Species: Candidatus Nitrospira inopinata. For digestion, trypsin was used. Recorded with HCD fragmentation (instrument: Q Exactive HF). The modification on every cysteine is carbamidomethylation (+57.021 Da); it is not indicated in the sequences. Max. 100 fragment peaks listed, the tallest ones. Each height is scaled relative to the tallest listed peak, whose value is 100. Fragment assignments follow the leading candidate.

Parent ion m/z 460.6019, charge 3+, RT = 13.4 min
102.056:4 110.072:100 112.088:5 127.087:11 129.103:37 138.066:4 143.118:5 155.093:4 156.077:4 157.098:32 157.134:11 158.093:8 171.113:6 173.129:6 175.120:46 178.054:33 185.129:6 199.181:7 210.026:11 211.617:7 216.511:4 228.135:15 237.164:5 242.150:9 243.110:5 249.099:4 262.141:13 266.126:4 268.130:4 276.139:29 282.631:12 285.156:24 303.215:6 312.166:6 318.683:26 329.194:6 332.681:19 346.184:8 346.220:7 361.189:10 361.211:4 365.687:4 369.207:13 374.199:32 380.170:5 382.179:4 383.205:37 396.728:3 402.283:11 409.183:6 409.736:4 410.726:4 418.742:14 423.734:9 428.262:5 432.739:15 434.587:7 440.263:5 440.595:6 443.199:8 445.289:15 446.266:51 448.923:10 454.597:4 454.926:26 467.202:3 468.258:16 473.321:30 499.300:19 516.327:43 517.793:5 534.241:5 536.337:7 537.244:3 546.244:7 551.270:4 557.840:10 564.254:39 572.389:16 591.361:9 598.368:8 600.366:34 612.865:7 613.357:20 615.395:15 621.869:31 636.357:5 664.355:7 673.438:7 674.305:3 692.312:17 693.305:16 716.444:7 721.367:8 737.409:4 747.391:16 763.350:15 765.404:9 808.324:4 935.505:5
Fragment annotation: 175.120 is y1 | 346.220 is y2 | 445.289 is y3 | 516.327 is y4 | 615.395 is y5 | 716.444 is y6 | 557.840 is y9++ | 621.869 is y10++ | 266.126 is b2 | 211.617 is b3++ | 551.270 is b4 | 276.139 is b4++ | 664.355 is b5 | 332.681 is b5++ | 765.404 is b6 | 383.205 is b6++ | 432.739 is b7++ | 935.505 is b8 | 468.258 is b8++ | 517.793 is b9++ | 158.093 is y1-NH3 | 329.194 is y2-NH3 | 428.262 is y3-NH3 | 499.300 is y4-NH3 | 598.368 is y5-NH3 | 612.865 is y10-H2O++ | 613.357 is y10-NH3++ | 249.099 is b2-NH3 | 534.241 is b4-NH3 | 747.391 is b6-H2O | 374.199 is b6-H2O++ | 423.734 is b7-H2O++ | 636.357 is a5 | 737.409 is a6 | 454.597 is parent-H2O+++ | 454.926 is parent-NH3+++ | 143.118 is internal-VA-CO | 171.113 is internal-VA | 102.056 is immonium E | 110.072 is immonium H | 112.088 is immonium R-NH3
Suggested sequence: HQRELTVAVK(carb)R - 0.90
Elemental formula: C58H102N22O17; Calculated monoisotopic mass: 1378.7793 Da; Precursor mass error: +3.3 ppm; Matched intensity: 48%; Organism: Candidatus Nitrospira; Precursor neutral mass: 1378.784 Da; Residues whose order the peaks leave open: none